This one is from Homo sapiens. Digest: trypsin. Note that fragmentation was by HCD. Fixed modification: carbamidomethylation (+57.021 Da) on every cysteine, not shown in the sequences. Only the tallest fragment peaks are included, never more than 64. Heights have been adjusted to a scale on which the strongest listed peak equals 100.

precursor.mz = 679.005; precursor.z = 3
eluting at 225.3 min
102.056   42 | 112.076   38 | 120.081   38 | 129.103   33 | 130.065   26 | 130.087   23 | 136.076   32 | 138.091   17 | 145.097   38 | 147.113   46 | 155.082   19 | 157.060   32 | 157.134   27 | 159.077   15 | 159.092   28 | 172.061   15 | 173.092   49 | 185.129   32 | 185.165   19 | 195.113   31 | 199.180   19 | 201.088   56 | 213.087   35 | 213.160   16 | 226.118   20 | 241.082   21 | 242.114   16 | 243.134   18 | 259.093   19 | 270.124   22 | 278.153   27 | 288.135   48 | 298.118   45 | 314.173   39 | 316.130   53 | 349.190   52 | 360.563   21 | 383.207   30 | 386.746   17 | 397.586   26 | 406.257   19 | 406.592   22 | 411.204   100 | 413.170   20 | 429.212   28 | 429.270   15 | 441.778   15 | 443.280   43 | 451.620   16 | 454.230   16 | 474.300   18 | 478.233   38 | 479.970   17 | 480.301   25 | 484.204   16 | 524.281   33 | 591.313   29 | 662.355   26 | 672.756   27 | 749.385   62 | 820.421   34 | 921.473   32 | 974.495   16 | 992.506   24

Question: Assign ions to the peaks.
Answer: y1 +K 147.11; y2 +M 278.15; y3 +A 349.19; y4 +E 478.23; y5 +I 591.31; y6 +A 662.36; y7 +S 749.39; y8 +A 820.42; y9 +T 921.47; y10 +A 992.51; b2 +EW 316.13; b3 +L 429.21; y1-H2O 129.10; y1-NH3 130.09; y10-H2O 974.50; b2-H2O 298.12; b3-H2O 411.20; b4-H2O 524.28; a1 102.06; a2 288.14; internal-TA-CO 145.10; internal-TA-H2O 155.08; internal-LA-CO 157.13; internal-AS 159.08; internal-TA 173.09; internal-LA 185.13; internal-AE 201.09; internal-EE-H2O 241.08; internal-IE 243.13; internal-EE 259.09; internal-LAE 314.17; W immonium 159.09

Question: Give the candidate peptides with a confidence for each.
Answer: EWLLAEETAATASAIEAMK
Estimated probability: 0.99

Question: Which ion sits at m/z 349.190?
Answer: m/z 349.190 is y3: the last 3 residues (AMK), charge 1+.

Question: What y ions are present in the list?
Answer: y1, y2, y3, y4, y5, y6, y7, y8, y9 and y10.

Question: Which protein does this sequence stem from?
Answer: TRIO and F-actin-binding protein (TRIOBP, Q9H2D6), residues 2145 to 2163.